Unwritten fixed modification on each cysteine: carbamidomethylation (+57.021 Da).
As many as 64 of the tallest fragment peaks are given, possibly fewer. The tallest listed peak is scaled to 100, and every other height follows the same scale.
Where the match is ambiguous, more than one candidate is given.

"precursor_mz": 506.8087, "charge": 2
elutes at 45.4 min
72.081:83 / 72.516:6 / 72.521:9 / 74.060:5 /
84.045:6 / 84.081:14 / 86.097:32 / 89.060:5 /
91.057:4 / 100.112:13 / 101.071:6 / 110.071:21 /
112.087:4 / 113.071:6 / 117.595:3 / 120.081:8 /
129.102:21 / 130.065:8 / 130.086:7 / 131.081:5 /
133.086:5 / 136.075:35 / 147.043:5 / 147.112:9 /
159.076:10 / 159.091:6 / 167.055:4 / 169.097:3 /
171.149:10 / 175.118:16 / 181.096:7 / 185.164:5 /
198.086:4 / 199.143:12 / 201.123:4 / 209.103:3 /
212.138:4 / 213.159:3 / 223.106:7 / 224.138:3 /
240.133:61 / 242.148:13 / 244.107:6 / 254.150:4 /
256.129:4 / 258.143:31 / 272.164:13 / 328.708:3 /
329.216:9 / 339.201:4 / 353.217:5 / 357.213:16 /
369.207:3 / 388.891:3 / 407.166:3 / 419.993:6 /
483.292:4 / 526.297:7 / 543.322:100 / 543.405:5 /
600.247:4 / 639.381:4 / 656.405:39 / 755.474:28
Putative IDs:
1. GTVVIPASLR, 99%
PTMs: none
Elemental formula: C45H81N13O13
Calculated monoisotopic mass: 1011.6077 Da
Intensity explained: 64%
Backbone bonds with an ion: 5 of 9
Source protein: SpoVT-AbrB domain-containing protein (NITMOv2_3142, A0A0K2GF10)
Location: 12-21
Taxon: Nitrospira moscoviensis
Observed mass: 1011.603 Da
Residues the ladder does not order: G1-T2, P6-L9
Fragment annotation: y1 at 175.118 | y5 at 543.322 | y5++ at 272.164 | y6 at 656.405 | y6++ at 328.708 | y7 at 755.474 | b2 at 159.076 | b3 at 258.143 | b4 at 357.213 | y5-NH3 at 526.297 | y6-NH3 at 639.381 | b3-H2O at 240.133 | b4-H2O at 339.201 | a2 at 131.081 | a4 at 329.216 | int. PA at 169.097 | int. VV-CO at 171.149 | int. VI-CO at 185.164 | int. VV at 199.143 | int. TV at 201.123 | int. VI at 213.159 | int. PAS at 256.129 | imm(V) at 72.081 | imm(T) at 74.060 | imm(L/I) at 86.097 | imm(R-NH3) at 112.087

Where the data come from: The sample derives from Nitrospira moscoviensis. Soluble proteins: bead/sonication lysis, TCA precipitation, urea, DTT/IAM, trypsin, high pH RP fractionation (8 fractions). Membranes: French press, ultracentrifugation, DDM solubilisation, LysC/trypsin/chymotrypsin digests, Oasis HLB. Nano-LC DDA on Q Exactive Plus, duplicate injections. The sample: run type: fraction series; strain: M-1; genome: NZ_CP011801.1; material: cells; medium: NOB mineral salts medium with nitrite; setting: membrane bioreactor, steady state; extract: soluble protein fraction, high pH reversed-phase fractionated; fraction: high pH fraction 5. The peptides come from proteins digested with trypsin.